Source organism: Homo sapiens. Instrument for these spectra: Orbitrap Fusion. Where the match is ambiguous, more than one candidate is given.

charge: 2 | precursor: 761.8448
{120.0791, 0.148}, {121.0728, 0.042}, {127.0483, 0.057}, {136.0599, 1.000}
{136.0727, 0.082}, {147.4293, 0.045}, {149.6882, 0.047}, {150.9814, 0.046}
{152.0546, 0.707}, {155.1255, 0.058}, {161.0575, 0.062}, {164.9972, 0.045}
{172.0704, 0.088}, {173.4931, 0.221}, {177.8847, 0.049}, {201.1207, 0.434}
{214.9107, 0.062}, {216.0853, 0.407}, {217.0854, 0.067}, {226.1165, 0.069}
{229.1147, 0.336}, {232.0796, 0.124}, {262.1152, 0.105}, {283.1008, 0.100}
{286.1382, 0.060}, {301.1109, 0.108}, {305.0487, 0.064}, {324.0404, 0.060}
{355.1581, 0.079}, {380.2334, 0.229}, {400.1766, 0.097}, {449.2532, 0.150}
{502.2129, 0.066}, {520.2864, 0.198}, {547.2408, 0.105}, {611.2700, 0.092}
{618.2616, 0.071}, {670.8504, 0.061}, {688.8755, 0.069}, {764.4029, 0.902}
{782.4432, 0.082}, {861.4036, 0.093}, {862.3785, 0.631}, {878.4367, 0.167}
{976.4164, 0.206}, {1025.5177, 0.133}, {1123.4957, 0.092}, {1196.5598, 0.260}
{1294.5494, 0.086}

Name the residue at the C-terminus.
It is lysine (K).

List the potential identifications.
VEGNFNPFAS[Phospho]PQK[Label:13C(6)15N(2)] (very strong)

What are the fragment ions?
y1 +K[Label:13C(6)15N(2)] 155.1255, y3 +PQ 380.2334, y5 +AS[Phospho] 618.2616, y7 +PF 862.3785, y9 +FN 1123.4957, y11 +GN 1294.5494, b2 +VE 229.1147, b3 +G 286.1382, b4 +N 400.1766, b5 +F 547.2408, b9 976.4164, y4-H3PO4 449.2532, y5-H3PO4 520.2864, y7-H3PO4 764.4029, y8-H3PO4 878.4367, y9-H3PO4 1025.5177, y11-H3PO4 1196.5598, a2 201.1207, int. GN 172.0704, int. PQ 226.1165, int. NF 262.1152, int. EGN-H2O 283.1008, int. EGN 301.1109, imm F 120.0791

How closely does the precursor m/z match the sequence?
The error is +0.4 ppm, given a calculated m/z of 761.8445.

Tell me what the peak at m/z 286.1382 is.
The ion b3 accounts for m/z 286.1382: the first 3 residues (VEG), charge 1+.